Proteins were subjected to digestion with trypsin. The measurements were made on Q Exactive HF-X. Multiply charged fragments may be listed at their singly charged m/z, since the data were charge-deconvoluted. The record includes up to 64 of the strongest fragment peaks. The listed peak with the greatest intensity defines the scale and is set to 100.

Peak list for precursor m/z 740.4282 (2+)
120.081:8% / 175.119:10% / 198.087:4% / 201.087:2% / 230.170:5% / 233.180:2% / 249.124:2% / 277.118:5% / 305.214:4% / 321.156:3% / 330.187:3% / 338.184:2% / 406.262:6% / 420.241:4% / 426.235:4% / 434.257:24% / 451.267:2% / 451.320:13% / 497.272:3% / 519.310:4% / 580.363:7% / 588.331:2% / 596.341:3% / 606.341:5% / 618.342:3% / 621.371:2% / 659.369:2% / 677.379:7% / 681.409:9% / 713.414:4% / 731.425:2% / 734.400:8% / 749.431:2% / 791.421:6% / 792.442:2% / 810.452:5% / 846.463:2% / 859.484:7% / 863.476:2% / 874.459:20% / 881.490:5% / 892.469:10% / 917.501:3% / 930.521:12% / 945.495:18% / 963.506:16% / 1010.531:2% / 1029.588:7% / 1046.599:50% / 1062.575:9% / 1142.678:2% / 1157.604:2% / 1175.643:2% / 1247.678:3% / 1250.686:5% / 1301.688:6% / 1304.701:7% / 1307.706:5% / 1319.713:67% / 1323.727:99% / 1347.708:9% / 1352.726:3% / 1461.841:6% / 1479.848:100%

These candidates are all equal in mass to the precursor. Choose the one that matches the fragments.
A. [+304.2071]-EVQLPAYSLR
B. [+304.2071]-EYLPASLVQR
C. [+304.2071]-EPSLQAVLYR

C
Ion types: b and y; matched: 3 for A, 3 for B and 13 for C.

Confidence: high
Ion assignments:
175.119  y1
305.214  intact tag
321.156  y2-NH3
338.184  y2
406.262  a1
426.235  int. PSLQ
434.257  b1
451.267  y3
497.272  int. PSLQA
596.341  int. PSLQAV
618.342  b3
621.371  y5
713.414  b4-H2O
731.425  b4
749.431  y6
859.484  b5
930.521  b6
1029.588  b7
1046.599  y9
1142.678  b8
1479.848  parent